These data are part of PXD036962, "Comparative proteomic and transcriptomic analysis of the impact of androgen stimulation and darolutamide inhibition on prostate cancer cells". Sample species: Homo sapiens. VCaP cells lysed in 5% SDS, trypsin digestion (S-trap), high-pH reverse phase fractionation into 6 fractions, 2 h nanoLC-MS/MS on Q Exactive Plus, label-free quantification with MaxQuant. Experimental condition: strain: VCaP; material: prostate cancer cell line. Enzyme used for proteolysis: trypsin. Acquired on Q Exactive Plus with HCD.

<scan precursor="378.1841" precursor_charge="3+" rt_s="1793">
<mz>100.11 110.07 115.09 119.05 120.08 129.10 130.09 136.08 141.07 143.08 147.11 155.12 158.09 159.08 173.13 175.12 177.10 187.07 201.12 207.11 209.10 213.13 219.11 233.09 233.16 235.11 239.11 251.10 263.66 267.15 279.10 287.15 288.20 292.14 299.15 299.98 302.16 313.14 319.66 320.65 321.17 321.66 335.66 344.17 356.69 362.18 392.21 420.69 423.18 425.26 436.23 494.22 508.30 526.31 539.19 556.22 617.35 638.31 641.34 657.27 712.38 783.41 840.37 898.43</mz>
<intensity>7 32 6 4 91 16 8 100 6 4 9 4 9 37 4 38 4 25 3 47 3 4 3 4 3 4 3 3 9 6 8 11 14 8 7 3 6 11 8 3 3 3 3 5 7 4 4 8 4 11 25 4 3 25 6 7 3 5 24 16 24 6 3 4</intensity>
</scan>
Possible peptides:
1. AYDAADTHLR, probability 99%
Elemental formula: C48H73N15O17; Precursor mass error: -0.4 ppm; Explained intensity: 58%; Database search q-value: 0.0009; Protein: Guanidinoacetate N-methyltransferase (GAMT, Q14353); Protein positions: 26-35; Organism: Homo sapiens
Peak annotations:
* 175.12 = y1
* 288.20 = y2
* 425.26 = y3
* 213.13 = y3^2
* 526.31 = y4
* 263.66 = y4^2
* 641.34 = y5
* 321.17 = y5^2
* 712.38 = y6
* 356.69 = y6^2
* 783.41 = y7
* 392.21 = y7^2
* 898.43 = y8
* 235.11 = b2
* 158.09 = y1-NH3
* 508.30 = y4-H2O
* 207.11 = a2
* 115.09 = int. AA-CO
* 143.08 = int. AA
* 159.08 = int. DA-CO
* 187.07 = int. DA
* 239.11 = int. TH
* 251.10 = int. YD-CO
* 279.10 = int. YD
* 110.07 = immonium H
* 136.08 = immonium Y